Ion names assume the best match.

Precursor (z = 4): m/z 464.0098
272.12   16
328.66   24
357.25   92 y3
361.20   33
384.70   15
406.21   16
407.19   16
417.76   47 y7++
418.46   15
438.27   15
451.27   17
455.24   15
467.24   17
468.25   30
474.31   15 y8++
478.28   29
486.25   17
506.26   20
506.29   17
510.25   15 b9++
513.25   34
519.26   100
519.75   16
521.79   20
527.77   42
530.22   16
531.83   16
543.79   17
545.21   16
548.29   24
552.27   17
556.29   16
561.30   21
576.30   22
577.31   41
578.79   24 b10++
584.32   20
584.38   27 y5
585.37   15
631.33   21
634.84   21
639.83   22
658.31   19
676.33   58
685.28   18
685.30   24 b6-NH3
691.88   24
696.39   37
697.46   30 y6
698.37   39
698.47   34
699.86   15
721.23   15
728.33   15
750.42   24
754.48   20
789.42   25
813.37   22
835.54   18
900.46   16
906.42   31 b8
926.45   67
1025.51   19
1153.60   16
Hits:
  TELKDDGFLHIQVPIK, probability 0.90
Modified residues: none
Molecular formula: C85H137N21O25
Calculated monoisotopic mass: 1852.0094 Da
Mass error: +0.3 ppm
Neutral mass: 1852.010 Da

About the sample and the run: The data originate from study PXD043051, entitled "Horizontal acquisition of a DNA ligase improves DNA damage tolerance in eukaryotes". Derived from Adineta vaga. Conditions of this sample: material: whole animal soluble protein extract. Digestion was done with trypsin. The experiment used timsTOF Pro as its mass spectrometer.